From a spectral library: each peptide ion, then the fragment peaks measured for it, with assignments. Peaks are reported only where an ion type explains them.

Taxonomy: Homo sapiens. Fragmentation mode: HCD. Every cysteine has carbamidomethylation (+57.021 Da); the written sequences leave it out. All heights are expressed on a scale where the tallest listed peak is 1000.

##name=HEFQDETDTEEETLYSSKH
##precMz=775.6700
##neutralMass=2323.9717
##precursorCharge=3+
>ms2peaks
199.0715  94 int(TD-18), 213.0873  67 int(ET-18), 215.1396  56 int(TL), 216.1344  185 int(SK), 217.0822  85 int(TD),
231.0975  104 int(ET), 239.1140  71 a(2), 241.0822  102 int(EE-18), 245.0780  61 int(DE), 249.0977  60 b(2)-18,
259.0918  322 int(EE), 267.1094  416 b(2), 276.1343  80 int(FQ), 303.1660  69 int(SSK), 342.1295  68 int(TEE-18),
360.1427  92 int(TEE), 371.2023  65 y(3), 396.1678  58 b(3)-18, 414.1778  79 b(3), 458.2385  488 y(4),
466.2288  68 int(YSSK), 542.2379  211 b(4), 543.2178  205 b(9)-18^2+, 552.2178  206 b(9)^2+, 607.7320  180 b(10)-18^2+,
608.2322  229 b(10)-17^2+, 621.3002  1000 y(5), 657.2650  255 b(5), 734.3819  241 y(6), 786.3005  567 b(6),
870.3309  73 b(7)-17, 887.3566  90 b(7), 946.4590  180 y(8)-18, 964.4797  338 y(8), 1002.3748  612 b(8),
1085.4127  103 b(9)-18, 1093.5272  318 y(9), 1103.4301  281 b(9), 1214.4590  83 b(10)-18, 1222.5623  80 y(10),
1232.4698  375 b(10), 1361.5001  180 b(11)
Certainty: 99%